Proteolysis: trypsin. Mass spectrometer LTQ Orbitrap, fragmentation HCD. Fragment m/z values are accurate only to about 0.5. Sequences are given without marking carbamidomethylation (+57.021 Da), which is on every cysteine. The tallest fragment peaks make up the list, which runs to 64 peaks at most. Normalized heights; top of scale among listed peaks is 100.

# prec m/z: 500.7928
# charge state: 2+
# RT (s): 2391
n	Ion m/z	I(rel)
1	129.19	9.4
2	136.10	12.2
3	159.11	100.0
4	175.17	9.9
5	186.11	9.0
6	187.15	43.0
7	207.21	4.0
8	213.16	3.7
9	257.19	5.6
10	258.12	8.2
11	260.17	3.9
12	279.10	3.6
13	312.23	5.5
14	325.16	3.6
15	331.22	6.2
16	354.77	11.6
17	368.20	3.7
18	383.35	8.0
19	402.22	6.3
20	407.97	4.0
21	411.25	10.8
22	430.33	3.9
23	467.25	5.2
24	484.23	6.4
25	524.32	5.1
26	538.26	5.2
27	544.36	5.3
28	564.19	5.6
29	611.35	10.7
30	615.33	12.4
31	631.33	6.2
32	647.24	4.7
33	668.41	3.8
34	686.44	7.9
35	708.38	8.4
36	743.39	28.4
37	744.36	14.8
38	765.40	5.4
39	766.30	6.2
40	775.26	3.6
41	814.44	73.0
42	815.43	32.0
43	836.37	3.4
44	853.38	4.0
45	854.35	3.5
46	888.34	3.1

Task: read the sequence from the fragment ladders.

Precursor m/z 500.7928, charge 2+, neutral mass 999.571 Da.

We read the y series from the C-terminus, starting from water plus a proton (19.018):
y2 260.17: +241.15 = a gap consistent with K/Q + L/I
y3 331.22: +71.05 = A
y4 430.33: +99.11 = V
y5 544.36: +114.03 = N
y6 615.33: +70.97 = A
y7 686.44: +71.11 = A
y8 743.39: +56.95 = G
y9 814.44: +71.05 = A
MH+ - last y ion: 186.14 = a gap consistent with W, or A + D, or E + G, or S + V

b-ion ladder, read starting at the N-terminus, from a single proton (1.007):
b ion 187.15: +186.14 = a gap consistent with W, or A + D, or E + G, or S + V
b ion 258.12: +70.97 = A

The steps fix [186.14]AGAANVA[241.15], where a mass stands for residues that they leave open.

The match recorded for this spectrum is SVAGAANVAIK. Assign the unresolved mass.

186.14 Da is SV, whose residues add up to 186.100.
241.15 Da is IK, whose residues add up to 241.179.
Whole peptide: calculated 999.571 Da, measured 999.571.

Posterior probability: 0.99
Fragment assignments: 129.19 [y1-H2O], 159.11 [a2], 187.15 [b2], 258.12 [b3], 260.17 [y2], 331.22 [y3], 368.20 [b5-H2O], 430.33 [y4], 544.36 [y5], 615.33 [y6], 668.41 [y7-H2O], 686.44 [y7], 743.39 [y8], 744.36 [y8 13C], 814.44 [y9], 815.43 [y9 13C], 836.37 [b10-H2O]